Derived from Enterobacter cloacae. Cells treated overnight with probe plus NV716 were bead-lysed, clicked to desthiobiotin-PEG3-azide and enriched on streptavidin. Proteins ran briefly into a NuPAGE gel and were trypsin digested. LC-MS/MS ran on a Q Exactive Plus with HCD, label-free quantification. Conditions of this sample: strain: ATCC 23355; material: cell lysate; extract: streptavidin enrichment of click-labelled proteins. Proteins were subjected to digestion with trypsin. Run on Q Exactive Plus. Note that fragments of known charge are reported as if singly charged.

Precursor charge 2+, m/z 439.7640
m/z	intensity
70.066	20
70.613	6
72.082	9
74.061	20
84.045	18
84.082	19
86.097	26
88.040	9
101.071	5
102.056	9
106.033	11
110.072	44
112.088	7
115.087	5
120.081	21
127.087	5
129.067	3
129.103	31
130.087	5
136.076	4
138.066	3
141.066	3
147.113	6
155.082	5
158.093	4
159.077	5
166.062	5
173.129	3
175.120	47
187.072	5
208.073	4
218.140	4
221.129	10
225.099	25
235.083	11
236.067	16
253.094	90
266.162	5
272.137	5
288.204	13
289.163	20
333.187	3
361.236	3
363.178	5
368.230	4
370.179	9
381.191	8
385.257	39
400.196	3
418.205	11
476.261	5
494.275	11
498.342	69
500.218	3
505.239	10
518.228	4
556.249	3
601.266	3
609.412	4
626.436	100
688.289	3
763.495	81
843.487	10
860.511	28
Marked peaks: 175.12: y1 +R, 288.20: y2 +I, 385.26: y3 +P, 498.34: y4 +L, 626.44: y5 +K, 763.50: y6 +H, 253.09: b2 +DH, 381.19: b3 +K, 494.28: b4 +L, 158.09: y1-NH3, 368.23: y3-NH3, 609.41: y5-NH3, 235.08: b2-H2O, 363.18: b3-H2O, 476.26: b4-H2O, 88.04: a1, 225.10: a2, 266.16: int HK, 70.07: imm. P, 84.08: imm. K-NH3, 86.10: imm. L/I, 110.07: imm. H, 112.09: imm. R-NH3
Rank 1: DHKLPIR
P(correct): 99%
Chemical formula: C39H67N13O10; Precursor error: +0.1 ppm; Explained intensity: 65%; Cleavages seen: 6 of 6; Species: Enterobacter cloacae; Neutral mass: 877.513 Da